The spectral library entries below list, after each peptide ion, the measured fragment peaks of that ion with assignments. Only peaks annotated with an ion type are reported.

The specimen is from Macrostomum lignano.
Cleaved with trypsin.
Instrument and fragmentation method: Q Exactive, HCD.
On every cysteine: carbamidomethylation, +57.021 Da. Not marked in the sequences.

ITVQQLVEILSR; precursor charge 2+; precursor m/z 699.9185
<peaks>
1. 101.0713[35] imm. Q
2. 175.1186[44] y1
3. 187.1440[44] a2
4. 197.1285[68] b2-H2O
5. 215.1388[74] b2
6. 262.1504[28] y2
7. 296.1955[45] b3-H2O
8. 375.2342[29] y3
9. 488.3182[34] y4
10. 617.3607[64] y5
11. 716.4292[84] y6
12. 829.5128[100] y7
13. 957.5703[92] y8
14. 1085.6278[82] y9
15. 1184.6930[37] y10
</peaks>
Reliability: confident, 99%

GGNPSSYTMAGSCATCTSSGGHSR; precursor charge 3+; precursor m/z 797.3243
<peaks>
1. 110.0714[8] imm. H
2. 115.0506[30] b2
3. 133.0433[51] imm. C(cam)
4. 136.0759[31] imm. Y
5. 157.0975[18] internal PS-CO
6. 158.0923[8] y1-NH3
7. 167.0817[10] internal PS-H2O
8. 172.0721[21] internal GN
9. 175.1191[88] y1
10. 185.0920[25] internal PS
11. 212.1030[10] internal NP
12. 229.0933[71] b3
13. 233.0952[20] internal TM
14. 254.1135[33] internal PSS-H2O
15. 262.0854[9] internal TC
16. 262.1514[36] y2
17. 265.1185[8] internal YT
18. 272.1244[9] internal PSS
19. 396.1530[25] b5-NH3
20. 399.2102[19] y3
21. 456.2324[11] y4
22. 500.2156[7] b6
23. 513.2549[39] y5
24. 600.2849[50] y6
25. 640.7597[10] y12^2
26. 687.3189[81] y7
27. 703.7853[8] y14-H2O^2
28. 712.7863[11] y14^2
29. 748.3080[16] y15^2
30. 788.3652[77] y8
31. 864.3473[33] y17^2
32. 945.8812[11] y18^2
33. 948.3969[99] y9
34. 1032.9154[9] y20^2
35. 1049.4443[100] y10
36. 1120.4846[46] y11
37. 1280.5096[22] y12
38. 1367.5392[18] y13
39. 1424.5658[54] y14
40. 1495.5908[27] y15
</peaks>
Reliability: confident, 99%